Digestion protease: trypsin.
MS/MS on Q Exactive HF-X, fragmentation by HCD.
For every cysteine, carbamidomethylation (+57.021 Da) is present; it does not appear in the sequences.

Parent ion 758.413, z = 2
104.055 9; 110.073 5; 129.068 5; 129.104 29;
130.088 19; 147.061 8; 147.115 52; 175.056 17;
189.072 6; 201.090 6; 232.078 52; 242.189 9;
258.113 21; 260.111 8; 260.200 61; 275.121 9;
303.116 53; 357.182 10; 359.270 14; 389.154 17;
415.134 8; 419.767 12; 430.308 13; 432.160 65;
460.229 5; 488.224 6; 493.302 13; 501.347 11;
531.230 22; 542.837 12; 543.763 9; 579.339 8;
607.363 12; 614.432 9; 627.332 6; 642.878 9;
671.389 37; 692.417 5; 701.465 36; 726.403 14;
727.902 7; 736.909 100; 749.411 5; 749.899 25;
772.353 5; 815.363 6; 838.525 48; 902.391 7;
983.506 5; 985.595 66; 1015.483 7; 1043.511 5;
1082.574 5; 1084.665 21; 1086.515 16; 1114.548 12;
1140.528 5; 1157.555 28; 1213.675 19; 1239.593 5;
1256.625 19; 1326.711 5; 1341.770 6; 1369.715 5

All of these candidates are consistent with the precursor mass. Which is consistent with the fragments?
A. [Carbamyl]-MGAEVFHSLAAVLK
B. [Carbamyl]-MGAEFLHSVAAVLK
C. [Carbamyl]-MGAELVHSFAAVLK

[Carbamyl]-MGAEVFHSLAAVLK, option A. Looking at matched b and y ions, we get 30 for A, 22 for B and 22 for C.

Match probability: 90%
Explained peaks: {"104.055": "Imm-M", "110.073": "Imm-H", "129.068": "int(GA)", "129.104": "y1-H2O", "130.088": "y1-NH3", "147.061": "a1", "147.115": "y1", "175.056": "b1", "201.090": "int(AE)", "232.078": "b2", "242.189": "y2-H2O", "258.113": "int(GAE)", "260.200": "y2", "275.121": "a3", "303.116": "b3", "357.182": "int(GAEV)", "359.270": "y3", "419.767": "y8^2+", "430.308": "y4", "432.160": "b4", "493.302": "y9^2+", "501.347": "y5", "531.230": "b5", "542.837": "y10^2+", "543.763": "b10^2+", "607.363": "y11^2+", "614.432": "y6", "642.878": "y12^2+", "671.389": "y13^2+", "701.465": "y7", "749.411": "precursor-H2O^2+", "749.899": "precursor-NH3^2+", "815.363": "b7", "838.525": "y8", "902.391": "b8", "985.595": "y9", "1015.483": "b9", "1084.665": "y10", "1086.515": "b10", "1157.555": "b11", "1256.625": "b12", "1341.770": "y13", "1369.715": "b13"}